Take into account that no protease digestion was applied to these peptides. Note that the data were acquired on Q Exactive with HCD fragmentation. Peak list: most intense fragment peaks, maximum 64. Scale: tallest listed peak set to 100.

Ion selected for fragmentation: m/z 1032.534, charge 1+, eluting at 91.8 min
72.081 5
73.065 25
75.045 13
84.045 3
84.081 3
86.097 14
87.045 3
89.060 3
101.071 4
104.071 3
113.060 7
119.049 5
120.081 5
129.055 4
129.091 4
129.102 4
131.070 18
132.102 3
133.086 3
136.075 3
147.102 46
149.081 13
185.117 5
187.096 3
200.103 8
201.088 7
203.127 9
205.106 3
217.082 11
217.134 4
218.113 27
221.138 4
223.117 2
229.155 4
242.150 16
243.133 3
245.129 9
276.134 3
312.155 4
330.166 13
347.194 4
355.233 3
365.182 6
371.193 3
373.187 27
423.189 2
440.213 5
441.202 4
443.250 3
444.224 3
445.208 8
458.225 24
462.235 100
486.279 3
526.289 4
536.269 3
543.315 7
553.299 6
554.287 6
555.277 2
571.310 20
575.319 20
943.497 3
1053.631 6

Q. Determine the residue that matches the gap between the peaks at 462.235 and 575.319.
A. A difference of 113.084 is observed; it matches leucine or isoleucine (L/I), residue mass 113.084.

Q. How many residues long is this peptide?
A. Residue count: 9.

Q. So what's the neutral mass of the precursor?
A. Take the m/z, subtract 1.00728, multiply what remains by 1, and you get 1031.527 Da.

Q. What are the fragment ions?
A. 218.113 y2 +QA, 365.182 y3 +F, 462.235 y4 +P, 575.319 y5 +L, 217.082 b2 +SE, 330.166 b3 +L, 458.225 b4 +Q, 571.310 b5 +L, 943.497 b8 +PFQ, 200.103 y2-H2O, 444.224 y4-H2O, 445.208 y4-NH3, 440.213 b4-H2O, 441.202 b4-NH3, 553.299 b5-H2O, 554.287 b5-NH3, 543.315 a5, 217.134 internal PF-CO, 242.150 internal LQ, 243.133 internal EL, 245.129 internal PF, 276.134 internal FQ, 355.233 internal LQL, 371.193 internal ELQ, 373.187 internal PFQ, 84.045 imm. E-H2O, 86.097 imm. L/I, 101.071 imm. Q, 120.081 imm. F

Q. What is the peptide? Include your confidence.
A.
- SELQLPFQA: almost certain, 99%

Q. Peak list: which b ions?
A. b2, b3, b4, b5 and b8.

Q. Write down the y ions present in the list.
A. y2, y3, y4 and y5.

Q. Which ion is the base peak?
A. m/z 462.235 is y4: the last 4 residues (PFQA), charge 1+.